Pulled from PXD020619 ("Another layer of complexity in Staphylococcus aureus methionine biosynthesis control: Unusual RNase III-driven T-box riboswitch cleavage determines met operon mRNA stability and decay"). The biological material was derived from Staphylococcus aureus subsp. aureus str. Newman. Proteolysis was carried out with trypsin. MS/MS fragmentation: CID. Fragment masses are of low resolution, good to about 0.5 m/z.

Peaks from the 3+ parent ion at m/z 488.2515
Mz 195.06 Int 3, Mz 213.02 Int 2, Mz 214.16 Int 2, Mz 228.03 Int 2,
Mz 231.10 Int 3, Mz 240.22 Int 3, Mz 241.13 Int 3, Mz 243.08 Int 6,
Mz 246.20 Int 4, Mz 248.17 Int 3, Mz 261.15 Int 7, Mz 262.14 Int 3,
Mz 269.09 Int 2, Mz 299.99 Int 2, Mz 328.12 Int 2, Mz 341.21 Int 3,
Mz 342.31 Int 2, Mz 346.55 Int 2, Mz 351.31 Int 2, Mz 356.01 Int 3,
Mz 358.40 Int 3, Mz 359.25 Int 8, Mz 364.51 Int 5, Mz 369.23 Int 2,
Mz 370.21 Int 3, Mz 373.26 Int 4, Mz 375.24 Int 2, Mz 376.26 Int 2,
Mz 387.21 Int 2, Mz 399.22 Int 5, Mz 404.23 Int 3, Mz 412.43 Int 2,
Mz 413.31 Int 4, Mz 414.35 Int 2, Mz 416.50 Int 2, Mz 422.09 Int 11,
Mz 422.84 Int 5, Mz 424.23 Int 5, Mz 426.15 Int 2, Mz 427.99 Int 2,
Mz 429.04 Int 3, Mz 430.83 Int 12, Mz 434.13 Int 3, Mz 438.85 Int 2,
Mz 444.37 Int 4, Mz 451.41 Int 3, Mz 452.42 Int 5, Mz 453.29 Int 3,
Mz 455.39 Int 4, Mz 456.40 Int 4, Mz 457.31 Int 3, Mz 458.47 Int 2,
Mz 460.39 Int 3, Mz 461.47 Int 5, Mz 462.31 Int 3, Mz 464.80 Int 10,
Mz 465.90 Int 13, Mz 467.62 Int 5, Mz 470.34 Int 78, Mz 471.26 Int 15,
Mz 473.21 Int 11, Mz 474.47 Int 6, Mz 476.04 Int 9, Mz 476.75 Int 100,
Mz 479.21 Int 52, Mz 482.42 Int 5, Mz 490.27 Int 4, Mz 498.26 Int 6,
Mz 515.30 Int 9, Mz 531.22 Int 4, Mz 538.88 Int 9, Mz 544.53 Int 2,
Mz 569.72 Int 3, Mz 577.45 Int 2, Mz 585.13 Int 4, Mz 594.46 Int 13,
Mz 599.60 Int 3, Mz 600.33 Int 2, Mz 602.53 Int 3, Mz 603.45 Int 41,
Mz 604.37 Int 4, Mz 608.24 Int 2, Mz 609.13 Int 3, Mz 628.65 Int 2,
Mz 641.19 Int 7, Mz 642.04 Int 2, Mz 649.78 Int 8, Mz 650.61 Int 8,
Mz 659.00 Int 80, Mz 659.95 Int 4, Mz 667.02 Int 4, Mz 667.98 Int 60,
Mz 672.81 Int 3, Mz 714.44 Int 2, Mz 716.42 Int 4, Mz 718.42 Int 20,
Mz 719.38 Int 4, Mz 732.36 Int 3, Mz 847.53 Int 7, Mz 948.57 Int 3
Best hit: KEEKTEDINQTK - 0.99
Modified residues: none | Molecular formula: C60H103N17O25 | Mass error: +1.1 ppm | Intensity explained: 36% | Cleavages seen: 9 of 11
Ion assignments:
* 248.17 = y2
* 387.21 = b3
* 430.83 = b7++
* 465.90 = y8-H2O++
* 473.21 = y4-NH3
* 490.27 = y4
* 515.30 = b4
* 538.88 = y9++
* 594.46 = y10-H2O++
* 603.45 = y5
* 604.37 = y5 M+1
* 649.78 = b11-H2O++
* 659.00 = b11++
* 667.98 = y11++
* 718.42 = y6
* 719.38 = y6 M+1
* 847.53 = y7
* 948.57 = y8